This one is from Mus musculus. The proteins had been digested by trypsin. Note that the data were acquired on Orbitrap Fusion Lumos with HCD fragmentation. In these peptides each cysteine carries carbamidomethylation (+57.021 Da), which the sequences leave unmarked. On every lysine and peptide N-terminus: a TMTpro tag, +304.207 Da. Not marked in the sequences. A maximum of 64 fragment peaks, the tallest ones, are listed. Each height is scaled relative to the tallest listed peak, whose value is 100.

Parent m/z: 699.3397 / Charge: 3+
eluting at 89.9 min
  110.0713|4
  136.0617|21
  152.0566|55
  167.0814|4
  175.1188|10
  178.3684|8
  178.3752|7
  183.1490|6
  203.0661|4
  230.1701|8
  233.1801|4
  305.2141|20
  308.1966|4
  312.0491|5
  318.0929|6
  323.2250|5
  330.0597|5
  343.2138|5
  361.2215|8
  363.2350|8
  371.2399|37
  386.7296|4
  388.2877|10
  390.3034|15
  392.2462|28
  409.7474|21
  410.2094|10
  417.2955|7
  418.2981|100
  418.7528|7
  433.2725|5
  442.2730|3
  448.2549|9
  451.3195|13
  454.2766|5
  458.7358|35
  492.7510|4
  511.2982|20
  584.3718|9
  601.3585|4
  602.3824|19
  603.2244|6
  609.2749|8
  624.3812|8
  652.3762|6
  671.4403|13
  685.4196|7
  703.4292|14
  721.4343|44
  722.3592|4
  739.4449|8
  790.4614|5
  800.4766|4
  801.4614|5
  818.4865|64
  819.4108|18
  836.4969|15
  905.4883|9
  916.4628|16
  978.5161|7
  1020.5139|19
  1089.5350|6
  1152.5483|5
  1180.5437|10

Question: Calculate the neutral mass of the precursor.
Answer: 2094.997 Da, the result of (m/z minus 1.00728) times 3.

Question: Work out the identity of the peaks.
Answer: 175.1188 is y1+ +R | 371.2399 is y3+ +PV | 609.2749 is y5+ +GT(ph) | 722.3592 is y6+ +I | 819.4108 is y7+ +P | 410.2094 is y7++ | 916.4628 is y8+ +P | 458.7358 is y8++ | 418.2981 is b1+ +L | 602.3824 is b3+ +PS | 703.4292 is b4+ +T | 790.4614 is b5+ +S | 905.4883 is b6+ +D | 1020.5139 is b7+ +D | 1180.5437 is b8+ +C | 454.2766 is y4-H3PO4+ | 511.2982 is y5-H3PO4+ | 624.3812 is y6-H3PO4+ | 721.4343 is y7-H3PO4+ | 361.2215 is y7-H3PO4++ | 818.4865 is y8-H3PO4+ | 409.7474 is y8-H3PO4++ | 978.5161 is y9-H3PO4+ | 584.3718 is b3-H2O+ | 685.4196 is b4-H2O+ | 390.3034 is a1+ | 1152.5483 is a8+ | 203.0661 is int SD | 308.1966 is int PPI | 318.0929 is int SDD | 603.2244 is int PSTSDD | 305.2141 is whole tag

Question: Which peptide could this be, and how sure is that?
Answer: {"LPSTSDDCPPIGT(ph)PVR": "confident, 99%"}

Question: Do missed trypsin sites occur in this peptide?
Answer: No missed cleavages.